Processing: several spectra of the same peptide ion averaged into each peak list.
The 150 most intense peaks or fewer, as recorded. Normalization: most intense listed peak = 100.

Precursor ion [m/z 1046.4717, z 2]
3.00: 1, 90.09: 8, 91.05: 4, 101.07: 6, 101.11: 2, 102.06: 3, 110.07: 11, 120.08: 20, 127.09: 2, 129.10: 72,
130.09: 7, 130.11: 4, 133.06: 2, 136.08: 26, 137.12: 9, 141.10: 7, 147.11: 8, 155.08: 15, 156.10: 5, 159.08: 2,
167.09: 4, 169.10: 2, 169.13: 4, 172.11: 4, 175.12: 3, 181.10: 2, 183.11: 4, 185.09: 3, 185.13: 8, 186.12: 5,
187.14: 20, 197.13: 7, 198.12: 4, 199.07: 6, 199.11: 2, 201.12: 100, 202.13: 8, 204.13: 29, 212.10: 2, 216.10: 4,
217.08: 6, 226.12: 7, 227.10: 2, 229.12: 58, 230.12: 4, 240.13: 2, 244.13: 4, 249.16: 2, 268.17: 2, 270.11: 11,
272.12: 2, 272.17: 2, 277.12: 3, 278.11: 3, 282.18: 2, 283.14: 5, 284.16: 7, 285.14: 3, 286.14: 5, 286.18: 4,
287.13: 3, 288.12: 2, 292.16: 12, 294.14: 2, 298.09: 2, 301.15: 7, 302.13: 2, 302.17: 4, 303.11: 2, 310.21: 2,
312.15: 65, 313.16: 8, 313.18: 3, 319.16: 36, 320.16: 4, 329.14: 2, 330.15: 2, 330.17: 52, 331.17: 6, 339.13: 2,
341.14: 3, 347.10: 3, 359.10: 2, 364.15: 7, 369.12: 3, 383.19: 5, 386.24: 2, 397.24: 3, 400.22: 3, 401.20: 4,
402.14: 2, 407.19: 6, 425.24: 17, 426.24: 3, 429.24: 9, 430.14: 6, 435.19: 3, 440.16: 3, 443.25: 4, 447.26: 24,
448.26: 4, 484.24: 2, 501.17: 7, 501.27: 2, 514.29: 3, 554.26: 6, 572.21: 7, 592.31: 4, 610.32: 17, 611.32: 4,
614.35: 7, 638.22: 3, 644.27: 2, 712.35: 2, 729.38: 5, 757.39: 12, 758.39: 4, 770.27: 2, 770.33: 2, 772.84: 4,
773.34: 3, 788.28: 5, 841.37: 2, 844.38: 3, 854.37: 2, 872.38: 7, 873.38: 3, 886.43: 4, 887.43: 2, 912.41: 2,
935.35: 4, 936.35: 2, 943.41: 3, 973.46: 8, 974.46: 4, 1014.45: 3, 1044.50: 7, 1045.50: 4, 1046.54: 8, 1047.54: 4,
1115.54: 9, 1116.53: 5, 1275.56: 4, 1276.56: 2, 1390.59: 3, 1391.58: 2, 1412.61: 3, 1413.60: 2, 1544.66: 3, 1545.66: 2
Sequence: DITLAM(cam)DC(cam)AASEFYKDGK, probability 99%
Formula: C89H138N22O32S2
Theoretical neutral mass: 2090.9289 Da
Share of listed intensity explained: 70%
Protein: Enolase (eno, P0A6P9)
Peak identities: a2 = 201.12, y1-H2O = 129.10, b3-H2O = 312.15, b2 = 229.12, b3 = 330.17, y3 = 319.16, y2 = 204.13, imm(Y) = 136.08, y4 = 447.26, imm(F) = 120.08, y5 = 610.32, b4-H2O = 425.24, y6 = 757.39, int(YK) = 292.16, int(ASE-H2O) = 270.11, y10 = 1115.54, y4-H2O = 429.24, y1 = 147.11, y8 = 973.46, b3-H2O M+1 = 313.16, int(LA) = 185.13, a2 M+1 = 202.13, int(SEF) = 364.15, y1-NH3 = 130.09, y9 = 1044.50, y3-H2O = 301.15, b3 M+1 = 331.17, int(YKD) = 407.19, int(SE-H2O) = 199.07, int(SE) = 217.08, int(FYKD) = 554.26, y2-H2O = 186.12, y10 M+1 = 1116.53, b4 = 443.25, y8 M+1 = 974.46, b2 M+1 = 230.12, int(KD) = 244.13, y5 M+1 = 611.32, y6 M+1 = 758.39, y4 M+1 = 448.26, y3 M+1 = 320.16, int(TLA) = 286.18, y9 M+1 = 1045.50, a3 = 302.17, y5-H2O = 592.31, y7 = 886.43, y1-H2O M+1 = 130.11, y11 = 1275.56, imm(E) = 102.06, int(EF) = 277.12, b5 = 514.29, int(DC(cam)A) = 347.10, int(ASEF) = 435.19, y12 = 1390.59, b4-H2O M+1 = 426.24, y12 M+1 = 1391.58, int(C(cam)AA) = 303.11, y11 M+1 = 1276.56, int(ASE) = 288.12, y7 M+1 = 887.43, y3-NH3 = 302.13, imm(K) = 101.11, int(AS) = 159.08, int(TLA-H2O) = 268.17

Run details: This sample is of Escherichia coli origin. The experiment used HCD for fragmentation.